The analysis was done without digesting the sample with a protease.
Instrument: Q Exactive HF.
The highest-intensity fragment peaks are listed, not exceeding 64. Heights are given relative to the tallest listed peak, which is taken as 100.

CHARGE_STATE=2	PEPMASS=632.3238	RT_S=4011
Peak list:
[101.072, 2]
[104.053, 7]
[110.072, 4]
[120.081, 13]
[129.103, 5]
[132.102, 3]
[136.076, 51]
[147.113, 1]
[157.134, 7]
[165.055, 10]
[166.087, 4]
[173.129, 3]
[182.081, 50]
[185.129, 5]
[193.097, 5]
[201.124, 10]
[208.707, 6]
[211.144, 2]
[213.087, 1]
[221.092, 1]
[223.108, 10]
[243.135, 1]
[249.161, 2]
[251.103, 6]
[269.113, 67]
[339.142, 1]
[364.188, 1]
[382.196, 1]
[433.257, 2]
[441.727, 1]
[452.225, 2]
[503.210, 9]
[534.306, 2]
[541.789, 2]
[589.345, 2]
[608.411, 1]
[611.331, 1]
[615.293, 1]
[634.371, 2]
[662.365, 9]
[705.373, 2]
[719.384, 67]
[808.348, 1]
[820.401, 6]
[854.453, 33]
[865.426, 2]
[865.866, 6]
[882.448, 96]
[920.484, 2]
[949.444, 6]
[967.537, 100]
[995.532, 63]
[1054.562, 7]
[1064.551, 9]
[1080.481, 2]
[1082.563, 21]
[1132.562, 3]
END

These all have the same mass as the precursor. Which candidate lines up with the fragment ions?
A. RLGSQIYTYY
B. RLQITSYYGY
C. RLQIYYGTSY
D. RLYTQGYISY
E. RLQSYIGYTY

Candidate D.

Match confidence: secure, 99%
Peak identities: {"967.537": "a8", "882.448": "b7", "719.384": "b6", "269.113": "y2", "995.532": "b8", "136.076": "imm(Y)", "182.081": "y1", "854.453": "a7", "1082.563": "b9", "201.124": "int IS", "662.365": "b5", "1064.551": "b9-H2O", "1054.562": "a9", "251.103": "y2-H2O", "193.097": "int GY-CO", "173.129": "int IS-CO", "865.426": "b7-NH3", "433.257": "b3", "101.072": "imm(Q)", "634.371": "a5", "541.789": "b9^2", "534.306": "b4", "382.196": "y3", "441.727": "b7^2", "221.092": "int GY", "364.188": "y3-H2O"}